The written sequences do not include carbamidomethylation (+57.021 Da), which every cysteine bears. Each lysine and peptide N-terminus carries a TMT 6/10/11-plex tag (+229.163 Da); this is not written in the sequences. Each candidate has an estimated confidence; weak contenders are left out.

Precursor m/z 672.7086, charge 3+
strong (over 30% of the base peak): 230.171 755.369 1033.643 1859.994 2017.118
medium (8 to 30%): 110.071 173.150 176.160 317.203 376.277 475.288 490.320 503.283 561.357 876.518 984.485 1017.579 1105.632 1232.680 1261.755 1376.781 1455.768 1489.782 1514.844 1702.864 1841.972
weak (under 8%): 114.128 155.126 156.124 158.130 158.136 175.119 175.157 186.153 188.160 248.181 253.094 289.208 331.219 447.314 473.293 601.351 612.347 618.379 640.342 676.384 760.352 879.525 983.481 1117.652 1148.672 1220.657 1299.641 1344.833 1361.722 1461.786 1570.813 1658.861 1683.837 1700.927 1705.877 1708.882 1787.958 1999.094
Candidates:
1. SWHDIDKDNAK: 0.99
Formula: C81[13C]12H145N20[15N]3O26; Explained intensity: 42%; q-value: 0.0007; Source protein: Protein transport protein Sec23A (SEC23A, Q15436); Organism: Homo sapiens; Observed mass: 2015.104 Da; Residues the ladder does not order: none
Peaks accounted for: 110.071 immonium H; 230.171 whole tag; 289.208 a1; 317.203 b1; 376.277 y1; 447.314 y2; 475.288 a2; 503.283 b2; 561.357 y3; 612.347 a3; 640.342 b3; 676.384 y4; 755.369 b4; 983.481 b6; 1033.643 y5; 1148.672 y6; 1261.755 y7; 1376.781 y8; 1455.768 b8

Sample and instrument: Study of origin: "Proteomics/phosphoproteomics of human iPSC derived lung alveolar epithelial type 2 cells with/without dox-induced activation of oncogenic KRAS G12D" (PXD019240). Species sampled: Homo sapiens. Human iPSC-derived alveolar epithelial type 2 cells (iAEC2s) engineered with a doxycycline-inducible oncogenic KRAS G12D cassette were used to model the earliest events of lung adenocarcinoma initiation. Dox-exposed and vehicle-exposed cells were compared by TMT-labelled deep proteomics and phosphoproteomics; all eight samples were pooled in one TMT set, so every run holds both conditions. Experimental condition: strain: iPSC line with NKX2-1 GFP and SFTPC tdTomato reporters; material: iPSC-derived alveolar epithelial type 2 cells; genotype: doxycycline-inducible KRAS G12D in AAVS1; extract: whole proteome; tmt mix: doxycycline vs vehicle. Digestion was done with trypsin. Analysis was carried out on Q Exactive HF-X. The software merged each recognised isotope cluster into one peak at charge 1.